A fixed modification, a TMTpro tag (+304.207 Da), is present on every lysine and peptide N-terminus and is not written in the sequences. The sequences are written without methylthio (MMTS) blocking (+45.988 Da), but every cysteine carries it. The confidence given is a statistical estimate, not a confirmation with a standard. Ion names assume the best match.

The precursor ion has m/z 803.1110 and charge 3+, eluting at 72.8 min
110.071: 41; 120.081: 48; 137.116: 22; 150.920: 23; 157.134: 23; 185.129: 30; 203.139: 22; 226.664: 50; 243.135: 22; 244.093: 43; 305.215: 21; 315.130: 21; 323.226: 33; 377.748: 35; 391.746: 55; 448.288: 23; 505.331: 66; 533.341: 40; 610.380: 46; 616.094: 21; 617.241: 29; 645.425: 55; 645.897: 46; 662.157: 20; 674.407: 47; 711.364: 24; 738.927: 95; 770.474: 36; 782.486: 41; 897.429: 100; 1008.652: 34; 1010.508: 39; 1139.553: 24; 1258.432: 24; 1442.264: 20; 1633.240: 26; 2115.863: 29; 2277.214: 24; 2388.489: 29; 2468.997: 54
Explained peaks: 203.139 y2 +AL, 645.425 b4, 782.486 b5 +H, 391.746 b5++, 448.288 b6++ +I, 1008.652 b7 +L, 533.341 b8++ +G, 610.380 b10++ +PG, 645.897 b11++ +A, 674.407 b12++ +G, 738.927 b13++ +E, 185.129 y2-H2O, 315.130 internal NEA, 110.071 imm(H), 305.215 tag ion
Ranking: {"VLGAHILGPGAGEMVNEAALAL": "fairly confident"}
Modified residues: only the fixed ones | Elemental formula: C101[13C]7H180N26[15N]2O31S | Calculated mass: 2406.3266 Da | Bonds covered: 10 of 21 | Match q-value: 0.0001 | From protein: Dihydrolipoyl dehydrogenase, mitochondrial (DLD, P09622) | Location: 450-471 | Taxon: Homo sapiens | Measured neutral mass: 2406.311 Da | Specificity: one end was not made by the enzyme | Order taken from the database: V1-A4, P9-G10, M14-L20, A21-L22

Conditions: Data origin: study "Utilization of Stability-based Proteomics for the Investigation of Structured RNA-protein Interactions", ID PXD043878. The origin of the sample is Homo sapiens. Protease for the digest: trypsin. These are HCD spectra acquired on Orbitrap Exploris 480.